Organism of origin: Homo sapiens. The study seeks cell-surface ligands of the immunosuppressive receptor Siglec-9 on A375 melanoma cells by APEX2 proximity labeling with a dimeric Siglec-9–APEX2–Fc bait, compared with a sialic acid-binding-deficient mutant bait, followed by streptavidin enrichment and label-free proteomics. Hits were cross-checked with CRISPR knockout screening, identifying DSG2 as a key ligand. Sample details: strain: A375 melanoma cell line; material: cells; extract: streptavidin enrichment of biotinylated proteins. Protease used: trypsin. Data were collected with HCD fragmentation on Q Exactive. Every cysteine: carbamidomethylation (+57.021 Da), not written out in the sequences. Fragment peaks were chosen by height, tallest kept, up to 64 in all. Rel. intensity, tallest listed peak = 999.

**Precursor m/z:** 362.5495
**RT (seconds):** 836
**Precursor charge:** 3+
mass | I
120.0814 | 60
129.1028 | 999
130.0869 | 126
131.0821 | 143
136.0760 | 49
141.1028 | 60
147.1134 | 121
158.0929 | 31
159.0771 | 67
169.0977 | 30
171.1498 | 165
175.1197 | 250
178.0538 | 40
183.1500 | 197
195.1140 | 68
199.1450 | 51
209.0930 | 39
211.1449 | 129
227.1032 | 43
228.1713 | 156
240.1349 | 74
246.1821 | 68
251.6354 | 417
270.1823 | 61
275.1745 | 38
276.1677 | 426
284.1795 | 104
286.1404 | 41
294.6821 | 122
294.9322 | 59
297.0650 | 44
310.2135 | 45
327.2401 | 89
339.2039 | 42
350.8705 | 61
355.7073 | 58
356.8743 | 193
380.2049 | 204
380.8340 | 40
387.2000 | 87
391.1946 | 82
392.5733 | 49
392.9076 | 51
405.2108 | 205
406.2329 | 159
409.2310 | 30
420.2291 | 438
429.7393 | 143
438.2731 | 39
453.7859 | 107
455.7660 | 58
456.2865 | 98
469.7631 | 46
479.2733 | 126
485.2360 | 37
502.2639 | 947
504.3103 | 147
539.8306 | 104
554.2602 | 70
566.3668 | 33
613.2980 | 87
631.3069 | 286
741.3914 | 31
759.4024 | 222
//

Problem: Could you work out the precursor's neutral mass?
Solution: 1084.627 Da, the result of (m/z minus 1.00728) times 3.

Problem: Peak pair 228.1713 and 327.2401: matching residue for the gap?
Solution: The separation is 99.0688, consistent with valine (V) at residue mass 99.0684.

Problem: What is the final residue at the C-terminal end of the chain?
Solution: It is arginine (R).

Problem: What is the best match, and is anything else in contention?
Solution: KVVKEPETR 99%

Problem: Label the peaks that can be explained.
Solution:
158.0929 → y_1-NH3
171.1498 → internal-VV-CO
175.1197 → y_1
199.1450 → internal-VV
209.0930 → internal-EP-H2O
211.1449 → b_2-NH3
227.1032 → internal-EP
228.1713 → b_2
251.6354 → y_4²⁺
276.1677 → y_2
284.1795 → b_5-NH3²⁺
310.2135 → b_3-NH3
327.2401 → b_3
356.8743 → precursor-NH3³⁺
380.2049 → y_6²⁺
387.2000 → y_3-H2O
405.2108 → y_3
429.7393 → y_7²⁺
456.2865 → internal-VVKE
479.2733 → y_8²⁺
485.2360 → y_4-NH3
502.2639 → y_4
566.3668 → b_5-H2O
613.2980 → y_5-H2O
631.3069 → y_5
741.3914 → y_6-H2O
759.4024 → y_6

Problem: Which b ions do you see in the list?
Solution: b2 and b3.

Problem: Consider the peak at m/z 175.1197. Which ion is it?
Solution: The peak at m/z 175.1197 is y_1: the last residue (R), charge 1+.

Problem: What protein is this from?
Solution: Lysine-rich nucleolar protein 1 (KNOP1, Q1ED39), residues 20 to 28.